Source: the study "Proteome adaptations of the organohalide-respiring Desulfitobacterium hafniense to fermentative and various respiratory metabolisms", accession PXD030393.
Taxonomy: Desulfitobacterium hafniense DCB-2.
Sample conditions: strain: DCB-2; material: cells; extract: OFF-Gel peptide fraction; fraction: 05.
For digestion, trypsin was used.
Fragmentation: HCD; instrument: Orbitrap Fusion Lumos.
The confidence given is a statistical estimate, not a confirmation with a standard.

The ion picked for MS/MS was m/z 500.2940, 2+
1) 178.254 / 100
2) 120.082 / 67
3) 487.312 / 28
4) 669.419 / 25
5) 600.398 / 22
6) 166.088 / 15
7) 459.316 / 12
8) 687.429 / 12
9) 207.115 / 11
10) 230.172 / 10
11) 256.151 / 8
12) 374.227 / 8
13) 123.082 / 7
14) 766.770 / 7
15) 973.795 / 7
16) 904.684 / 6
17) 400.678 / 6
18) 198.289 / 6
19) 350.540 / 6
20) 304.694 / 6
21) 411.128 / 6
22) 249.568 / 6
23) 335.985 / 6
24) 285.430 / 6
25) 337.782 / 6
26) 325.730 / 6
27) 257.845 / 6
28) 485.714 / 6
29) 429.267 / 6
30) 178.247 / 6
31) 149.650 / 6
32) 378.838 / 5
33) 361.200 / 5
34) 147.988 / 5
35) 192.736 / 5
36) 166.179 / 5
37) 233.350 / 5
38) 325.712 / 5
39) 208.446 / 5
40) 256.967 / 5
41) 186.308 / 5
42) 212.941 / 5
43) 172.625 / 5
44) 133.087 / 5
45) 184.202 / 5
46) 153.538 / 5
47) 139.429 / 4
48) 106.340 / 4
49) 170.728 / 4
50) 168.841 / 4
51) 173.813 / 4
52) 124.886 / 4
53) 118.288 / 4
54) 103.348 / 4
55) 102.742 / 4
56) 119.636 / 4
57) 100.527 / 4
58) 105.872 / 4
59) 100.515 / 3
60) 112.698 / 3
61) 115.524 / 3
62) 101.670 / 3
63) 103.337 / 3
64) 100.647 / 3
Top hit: (tmt)-GSLLSFF
Est. probability: 95%
Other contenders: nothing close
Formula: C46[13C]4H75N8[15N]O12
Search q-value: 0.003
Protein match: Quaternary amine transport ATP-binding protein (Dhaf_2804, B8FXA9)
Position in protein: 359-365
Organism: Desulfitobacterium hafniense
Precursor neutral mass: 998.573 Da
Peptide ends: one end was not made by the enzyme
Order not shown by the fragments: G1-S2
Interpreted peaks: [(166.088, "y1 +F"), (374.227, "b2 +(tmt)-GS"), (487.312, "b3 +L"), (600.398, "b4 +L"), (687.429, "b5 +S"), (669.419, "b5-H2O"), (459.316, "a3"), (120.082, "imm F"), (230.172, "whole tag")]